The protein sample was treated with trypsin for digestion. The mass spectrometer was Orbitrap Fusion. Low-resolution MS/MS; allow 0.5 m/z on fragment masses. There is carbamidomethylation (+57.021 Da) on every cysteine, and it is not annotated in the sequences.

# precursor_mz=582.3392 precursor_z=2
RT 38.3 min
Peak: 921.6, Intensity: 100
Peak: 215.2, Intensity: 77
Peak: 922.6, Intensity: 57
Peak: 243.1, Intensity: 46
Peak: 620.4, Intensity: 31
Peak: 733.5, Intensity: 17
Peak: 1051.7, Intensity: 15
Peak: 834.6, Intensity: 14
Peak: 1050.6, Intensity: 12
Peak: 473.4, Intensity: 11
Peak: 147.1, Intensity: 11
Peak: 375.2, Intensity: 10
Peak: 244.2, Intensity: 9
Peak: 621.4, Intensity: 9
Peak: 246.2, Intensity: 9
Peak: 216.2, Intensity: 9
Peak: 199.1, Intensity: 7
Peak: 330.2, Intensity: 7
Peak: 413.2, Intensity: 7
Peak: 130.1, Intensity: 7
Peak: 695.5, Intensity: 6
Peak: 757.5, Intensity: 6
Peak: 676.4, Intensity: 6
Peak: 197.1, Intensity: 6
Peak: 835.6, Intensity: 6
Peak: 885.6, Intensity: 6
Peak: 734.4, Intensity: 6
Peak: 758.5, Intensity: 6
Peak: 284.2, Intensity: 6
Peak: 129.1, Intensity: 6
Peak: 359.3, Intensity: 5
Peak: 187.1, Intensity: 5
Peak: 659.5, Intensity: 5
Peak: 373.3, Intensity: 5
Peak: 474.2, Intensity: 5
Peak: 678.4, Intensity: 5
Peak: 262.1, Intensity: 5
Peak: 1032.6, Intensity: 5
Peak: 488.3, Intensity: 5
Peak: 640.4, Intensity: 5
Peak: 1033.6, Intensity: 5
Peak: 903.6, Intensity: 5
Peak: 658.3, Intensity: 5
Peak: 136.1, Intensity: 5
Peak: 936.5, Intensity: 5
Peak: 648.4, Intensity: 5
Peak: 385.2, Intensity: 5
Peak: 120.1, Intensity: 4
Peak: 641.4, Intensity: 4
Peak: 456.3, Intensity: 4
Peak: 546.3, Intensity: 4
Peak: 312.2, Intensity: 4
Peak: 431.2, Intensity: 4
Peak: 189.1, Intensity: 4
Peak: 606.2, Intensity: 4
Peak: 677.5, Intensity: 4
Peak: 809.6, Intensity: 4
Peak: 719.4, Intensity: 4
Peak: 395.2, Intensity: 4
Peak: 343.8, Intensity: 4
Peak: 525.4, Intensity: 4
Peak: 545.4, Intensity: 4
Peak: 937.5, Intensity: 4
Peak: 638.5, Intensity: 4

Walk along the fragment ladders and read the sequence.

Precursor record: m/z 582.3392 | charge 2+ | neutral mass 1162.664 Da.

y series read C-terminus first; origin at water plus a proton (19.018):
y1 147.1: +128.1 = K/Q
y2 246.2: +99.1 = V
y3 359.3: +113.1 = L/I
y4 473.4: +114.1 = N
y5 620.4: +147.0 = F
y6 733.5: +113.1 = L/I
y7 834.6: +101.1 = T
y8 921.6: +87.0 = S
y9 1050.6: +129.0 = E
The last y ion falls 113.1 short of MH+, which corresponds to L/I

b series, read from the N-terminus, starting from a proton (1.007):
b2 243.1: +242.1 = a gap that may be E + L/I, or K/Q + N (this step gives no order)
b3 330.2: +87.1 = S
b4 431.2: +101.0 = T

The spectrum matches LESTIFNLVK, whose calculated mass is 1162.660 Da. Note that the steps do not separate L from I or K from Q.

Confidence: 99%
Ions assigned:
- 120.1: imm F
- 129.1: y1-H2O
- 130.1: y1-NH3
- 147.1: y1
- 215.2: a2
- 243.1: b2
- 246.2: y2
- 312.2: b3-H2O
- 330.2: b3
- 359.3: y3
- 413.2: b4-H2O
- 431.2: b4
- 456.3: y4-NH3
- 473.4: y4
- 620.4: y5
- 621.4: y5 13C
- 733.5: y6
- 734.4: y6 13C
- 834.6: y7
- 835.6: y7 13C
- 903.6: y8-H2O
- 921.6: y8
- 922.6: y8 13C
- 1032.6: y9-H2O
- 1050.6: y9